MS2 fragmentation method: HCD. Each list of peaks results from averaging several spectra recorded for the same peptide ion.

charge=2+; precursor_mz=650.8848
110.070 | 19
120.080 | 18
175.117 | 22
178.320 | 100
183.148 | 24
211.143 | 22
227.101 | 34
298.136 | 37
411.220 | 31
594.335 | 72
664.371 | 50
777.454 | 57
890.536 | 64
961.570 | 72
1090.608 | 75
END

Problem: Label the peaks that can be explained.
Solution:
| m/z | ion |
|---|---|
| 175.117 | y1 +R |
| 664.371 | y5 |
| 777.454 | y6 +L |
| 890.536 | y7 +L |
| 961.570 | y8 +A |
| 1090.608 | y9 +E |
| 594.335 | y10++ +P |
| 211.143 | b2 +LP |
| 411.220 | b4 +EA |
| 183.148 | a2 |
| 227.101 | internal-PE |
| 298.136 | internal-PEA |

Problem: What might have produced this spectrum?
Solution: LPEALLNYLVR (confident)